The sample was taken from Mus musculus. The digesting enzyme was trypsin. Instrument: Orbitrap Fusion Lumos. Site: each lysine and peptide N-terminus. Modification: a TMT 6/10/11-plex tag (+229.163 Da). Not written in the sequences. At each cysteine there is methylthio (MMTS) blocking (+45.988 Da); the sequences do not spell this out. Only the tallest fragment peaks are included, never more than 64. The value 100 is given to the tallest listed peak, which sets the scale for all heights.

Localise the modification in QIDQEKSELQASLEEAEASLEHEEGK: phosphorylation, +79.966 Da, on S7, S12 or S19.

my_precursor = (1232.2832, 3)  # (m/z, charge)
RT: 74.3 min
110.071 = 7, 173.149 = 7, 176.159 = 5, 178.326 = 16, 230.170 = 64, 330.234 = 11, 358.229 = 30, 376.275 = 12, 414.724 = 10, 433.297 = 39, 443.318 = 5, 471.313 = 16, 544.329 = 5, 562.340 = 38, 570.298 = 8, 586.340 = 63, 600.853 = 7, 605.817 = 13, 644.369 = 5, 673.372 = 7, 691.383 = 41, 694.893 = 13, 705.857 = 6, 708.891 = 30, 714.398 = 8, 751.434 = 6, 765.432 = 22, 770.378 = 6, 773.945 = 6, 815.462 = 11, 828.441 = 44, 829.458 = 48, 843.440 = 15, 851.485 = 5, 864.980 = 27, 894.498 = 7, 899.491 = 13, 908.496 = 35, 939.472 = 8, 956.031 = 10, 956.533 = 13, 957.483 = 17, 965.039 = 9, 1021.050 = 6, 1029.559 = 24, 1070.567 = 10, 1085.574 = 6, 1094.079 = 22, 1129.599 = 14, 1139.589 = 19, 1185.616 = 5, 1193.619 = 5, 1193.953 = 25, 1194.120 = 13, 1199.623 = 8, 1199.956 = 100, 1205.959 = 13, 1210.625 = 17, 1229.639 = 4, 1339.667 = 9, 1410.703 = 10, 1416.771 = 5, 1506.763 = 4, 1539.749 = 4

Evidence: b12^2+ at 908.496, b14^2+ at 1029.559 and b15^2+ at 1094.079. Fits S19. Does not fit S12. A modification at S19 accounts for b8^2+ at 708.891, b10^2+ at 829.458 and b12^2+ at 908.496, whereas one at S7 does not. The residue carrying it is S19: QIDQEKSELQASLEEAEAS(+79.97)LEHEEGK.

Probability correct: 99%
Ion assignments:
- immonium H, 110.071
- intact tag, 230.170
- a1, 330.234
- b1, 358.229
- y1, 376.275
- y5^2+, 414.724
- y2, 433.297
- a2, 443.318
- b2, 471.313
- y3-18, 544.329
- y3, 562.340
- y8-98^2+, 570.298
- b3, 586.340
- b6^2+, 600.853
- y9-98^2+, 605.817
- b7^2+, 644.369
- y4-18, 673.372
- y4, 691.383
- y11-98^2+, 705.857
- b8^2+, 708.891
- b4, 714.398
- b9^2+, 765.432
- y12-98^2+, 770.378
- y5, 828.441
- b10^2+, 829.458
- b5, 843.440
- b11^2+, 864.980
- b12-18^2+, 899.491
- b12^2+, 908.496
- y6-18, 939.472
- b13-18^2+, 956.031
- b13-17^2+, 956.533
- y6, 957.483
- b13^2+, 965.039
- b14-17^2+, 1021.050
- b14^2+, 1029.559
- y7, 1070.567
- b15-17^2+, 1085.574
- b15^2+, 1094.079
- b16^2+, 1129.599
- y8-98, 1139.589
- b17-17^2+, 1185.616
- b17^2+, 1194.120
- p-98^3+, 1199.623
- y9-98, 1210.625
- b18^2+, 1229.639
- y10-98, 1339.667
- y11-98, 1410.703
- b8, 1416.771
- y12-98, 1539.749